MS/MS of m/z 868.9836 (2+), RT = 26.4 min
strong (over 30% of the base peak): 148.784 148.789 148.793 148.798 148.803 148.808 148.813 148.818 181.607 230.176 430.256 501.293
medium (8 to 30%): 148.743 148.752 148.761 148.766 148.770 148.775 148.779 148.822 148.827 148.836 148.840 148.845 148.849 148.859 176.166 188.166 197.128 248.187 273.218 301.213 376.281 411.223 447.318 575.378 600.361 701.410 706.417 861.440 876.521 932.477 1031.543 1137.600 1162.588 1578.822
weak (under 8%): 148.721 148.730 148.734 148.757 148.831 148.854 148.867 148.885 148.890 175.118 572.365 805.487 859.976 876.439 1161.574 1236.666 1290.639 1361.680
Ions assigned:
- 273.218: a1
- 301.213: b1
- 376.281: y1
- 430.256: b2
- 447.318: y2
- 501.293: b3
- 572.365: a4
- 575.378: y3
- 600.361: b4
- 701.410: b5
- 706.417: y4
- 805.487: y5
- 859.976: prec-H2O++
- 861.440: b6
- 876.521: y6
- 932.477: b7
- 1031.543: b8
- 1137.600: y8
- 1162.588: b9
- 1236.666: y9
- 1290.639: b10
- 1361.680: b11
ID: [TMT6plex]-AEAVTC[Carbamidomethyl]AVMQAK[TMT6plex]
Posterior probability: 0.99
Other possibilities: none found
Modified residues: a TMT 6/10/11-plex tag on the N-terminus, carbamidomethylation on C6 and a TMT 6/10/11-plex tag on K12
Formula: C68[13C]8H131N17[15N]2O22S2
Monoisotopic mass: 1735.9367 Da
Bond coverage: 11 of 11
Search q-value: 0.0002
From protein: UDP-N-acetylmuramoyl-L-alanyl-D-glutamate--2,6-diaminopimelate ligase (murE, Q8X9Z2)
Species: Escherichia coli
Observed mass: 1735.953 Da
Residues whose order the peaks leave open: none

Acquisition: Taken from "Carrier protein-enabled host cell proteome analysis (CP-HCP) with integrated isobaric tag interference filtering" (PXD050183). Taxon: Escherichia coli. Sample details: strain: DH5-alpha; material: cell lysate digest; medium: LB broth. The digest was prepared with trypsin. Spectra were acquired by HCD fragmentation; the instrument was Orbitrap Fusion.